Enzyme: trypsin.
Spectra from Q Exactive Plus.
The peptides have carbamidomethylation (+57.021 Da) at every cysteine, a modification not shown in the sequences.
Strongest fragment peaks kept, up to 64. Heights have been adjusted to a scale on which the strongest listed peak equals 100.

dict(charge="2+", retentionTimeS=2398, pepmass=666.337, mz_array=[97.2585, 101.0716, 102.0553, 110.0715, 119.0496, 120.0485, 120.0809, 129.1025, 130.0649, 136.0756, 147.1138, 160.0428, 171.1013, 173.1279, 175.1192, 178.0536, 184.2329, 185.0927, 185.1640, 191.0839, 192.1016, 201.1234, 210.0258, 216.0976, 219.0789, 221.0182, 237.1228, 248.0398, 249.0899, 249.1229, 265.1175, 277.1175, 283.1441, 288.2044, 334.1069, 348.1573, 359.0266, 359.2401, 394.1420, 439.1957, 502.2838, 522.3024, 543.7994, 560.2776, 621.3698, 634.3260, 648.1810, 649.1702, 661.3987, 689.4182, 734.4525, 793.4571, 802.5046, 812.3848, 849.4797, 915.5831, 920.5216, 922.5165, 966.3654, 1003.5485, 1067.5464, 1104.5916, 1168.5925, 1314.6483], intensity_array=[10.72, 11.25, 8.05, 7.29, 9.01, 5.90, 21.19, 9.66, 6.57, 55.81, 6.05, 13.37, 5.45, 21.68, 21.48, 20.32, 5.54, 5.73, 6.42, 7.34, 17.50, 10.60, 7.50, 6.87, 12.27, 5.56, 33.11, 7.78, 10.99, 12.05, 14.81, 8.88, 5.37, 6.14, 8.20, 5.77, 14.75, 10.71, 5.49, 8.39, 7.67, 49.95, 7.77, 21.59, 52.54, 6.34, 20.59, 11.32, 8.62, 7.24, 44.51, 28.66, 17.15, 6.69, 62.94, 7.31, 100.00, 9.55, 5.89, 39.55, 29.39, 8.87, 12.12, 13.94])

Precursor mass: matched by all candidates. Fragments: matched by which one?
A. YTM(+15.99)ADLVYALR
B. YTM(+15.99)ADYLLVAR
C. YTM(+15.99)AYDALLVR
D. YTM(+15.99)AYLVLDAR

Option: A; peptide: YTM(+15.99)ADLVYALR. Count the b and y ions that match: 11 for A, 7 for B, 6 for C and 6 for D.

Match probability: 0.99
Marked peaks: 136.0756 immonium Y, 175.1192 y1, 191.0839 internal M(+15.99)A-CO, 219.0789 internal M(+15.99)A, 237.1228 a2, 249.0899 internal TM(+15.99), 265.1175 b2, 288.2044 y2, 334.1069 internal M(+15.99)AD, 348.1573 b3-CH4SO, 359.2401 y3, 394.1420 b3-H2O, 522.3024 y4, 621.3698 y5, 734.4525 y6, 849.4797 y7, 920.5216 y8, 1003.5485 y9-CH4SO, 1067.5464 y9, 1168.5925 y10